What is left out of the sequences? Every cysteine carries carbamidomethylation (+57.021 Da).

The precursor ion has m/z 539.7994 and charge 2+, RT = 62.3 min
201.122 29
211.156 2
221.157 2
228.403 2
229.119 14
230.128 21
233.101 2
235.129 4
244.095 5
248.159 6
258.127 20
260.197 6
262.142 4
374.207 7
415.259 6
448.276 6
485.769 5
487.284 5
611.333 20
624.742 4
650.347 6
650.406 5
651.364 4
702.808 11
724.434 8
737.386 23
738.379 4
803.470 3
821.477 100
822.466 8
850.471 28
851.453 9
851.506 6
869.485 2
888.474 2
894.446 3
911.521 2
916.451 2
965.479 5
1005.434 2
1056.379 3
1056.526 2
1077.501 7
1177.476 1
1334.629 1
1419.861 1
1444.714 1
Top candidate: AWPLYLSTK [almost certain, 99%]
Calculated mass: 1077.5859 Da
Bond coverage: 5 of 8
Measured neutral mass: 1077.584 Da
Order taken from the database: A1-W2, L6-S7, T8-K9
Identified fragments: internal LS = 201.122 | a2 = 230.128 | y2 = 248.159 | b2 = 258.127 | internal PLY = 374.207 | y4 = 448.276 | y5 = 611.333 | y6 = 724.434 | y7-H2O = 803.470 | y7 = 821.477

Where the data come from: Origin (species): Oncorhynchus mykiss. The sample: material: posterior intestinal mucosa; treatment: mock exposure (sterile tryptic soya broth); time: 3 days post exposure; extract: FASP tryptic digest. Digestion enzyme: trypsin. Measured on TripleTOF 5600.